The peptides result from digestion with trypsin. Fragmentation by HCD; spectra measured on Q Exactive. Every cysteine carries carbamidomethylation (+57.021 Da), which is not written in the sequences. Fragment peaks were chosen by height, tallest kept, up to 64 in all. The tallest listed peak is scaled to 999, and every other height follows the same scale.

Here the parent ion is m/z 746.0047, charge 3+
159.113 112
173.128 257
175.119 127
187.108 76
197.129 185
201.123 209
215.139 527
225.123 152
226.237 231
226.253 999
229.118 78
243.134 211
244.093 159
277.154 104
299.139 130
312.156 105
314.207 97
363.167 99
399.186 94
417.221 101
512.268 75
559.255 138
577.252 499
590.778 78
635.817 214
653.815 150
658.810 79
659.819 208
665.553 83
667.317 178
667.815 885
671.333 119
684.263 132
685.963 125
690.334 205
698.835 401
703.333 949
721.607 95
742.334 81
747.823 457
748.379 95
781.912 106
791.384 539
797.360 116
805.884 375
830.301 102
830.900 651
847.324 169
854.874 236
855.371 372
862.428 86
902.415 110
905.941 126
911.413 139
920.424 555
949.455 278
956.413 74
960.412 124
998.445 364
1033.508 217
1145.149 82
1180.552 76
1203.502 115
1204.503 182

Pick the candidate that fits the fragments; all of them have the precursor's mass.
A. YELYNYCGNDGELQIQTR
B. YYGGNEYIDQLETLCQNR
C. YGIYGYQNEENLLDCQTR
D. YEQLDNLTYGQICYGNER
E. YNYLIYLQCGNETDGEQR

Answer: B, YYGGNEYIDQLETLCQNR. Matching the b and y ions to the spectrum gives 1 for A, 11 for B, 1 for C, 2 for D and 1 for E.

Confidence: 99%
Interpreted peaks:
y1 175.119
a2 299.139
y3 417.221
y4 577.252
b6 684.263
y5 690.334
y6 791.384
b7-NH3 830.301
b7 847.324
y7-H2O 902.415
y7 920.424
b8 960.412
y8 1033.508
b10 1203.502